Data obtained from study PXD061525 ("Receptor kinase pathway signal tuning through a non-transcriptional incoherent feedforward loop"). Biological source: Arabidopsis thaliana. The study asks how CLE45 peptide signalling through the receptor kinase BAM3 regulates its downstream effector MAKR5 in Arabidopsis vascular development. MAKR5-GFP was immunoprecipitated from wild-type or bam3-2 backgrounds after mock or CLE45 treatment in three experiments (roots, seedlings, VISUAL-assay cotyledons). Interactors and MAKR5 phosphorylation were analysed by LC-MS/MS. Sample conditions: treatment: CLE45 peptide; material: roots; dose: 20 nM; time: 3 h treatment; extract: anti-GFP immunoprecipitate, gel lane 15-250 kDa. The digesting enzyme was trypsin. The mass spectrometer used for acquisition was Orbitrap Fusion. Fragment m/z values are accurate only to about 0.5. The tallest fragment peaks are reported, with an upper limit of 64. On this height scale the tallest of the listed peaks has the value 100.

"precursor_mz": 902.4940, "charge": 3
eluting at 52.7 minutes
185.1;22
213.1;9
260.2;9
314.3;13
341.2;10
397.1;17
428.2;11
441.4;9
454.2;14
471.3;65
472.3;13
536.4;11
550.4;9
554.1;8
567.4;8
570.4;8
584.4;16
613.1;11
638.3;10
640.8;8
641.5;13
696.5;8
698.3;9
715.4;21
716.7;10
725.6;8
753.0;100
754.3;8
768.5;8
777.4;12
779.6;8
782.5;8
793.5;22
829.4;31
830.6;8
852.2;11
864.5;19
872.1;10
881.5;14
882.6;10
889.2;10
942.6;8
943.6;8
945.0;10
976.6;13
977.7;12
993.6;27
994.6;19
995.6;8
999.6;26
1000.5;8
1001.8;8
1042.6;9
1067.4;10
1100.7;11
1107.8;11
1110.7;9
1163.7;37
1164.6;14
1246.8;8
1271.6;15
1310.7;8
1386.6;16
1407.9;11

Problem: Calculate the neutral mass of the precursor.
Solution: Applying (m/z − 1.00728) × 3 yields 2704.460 Da.

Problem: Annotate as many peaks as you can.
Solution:
* 471.3 = y4
* 584.4 = y5
* 715.4 = y6
* 829.4 = y7
* 942.6 = y8
* 999.6 = y9
* 1100.7 = y10
* 1271.6 = y12
* 1386.6 = y13
* 213.1 = b2
* 428.2 = b5
* 768.5 = b8
* 881.5 = b9
* 567.4 = y5-NH3
* 864.5 = b9-NH3
* 976.6 = b10-H2O
* 185.1 = a2
* 472.3 = y4 M+1
* 830.6 = y7 M+1
* 1000.5 = y9 M+1

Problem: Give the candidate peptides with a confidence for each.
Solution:
#1 IVSGAPNEILLVLDGNTGLNMLPQAR	confident, 99%

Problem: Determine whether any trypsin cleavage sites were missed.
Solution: No site was missed.

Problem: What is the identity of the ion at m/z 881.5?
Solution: m/z 881.5 is due to b9, that is, the first 9 residues (IVSGAPNEI), charge 1+.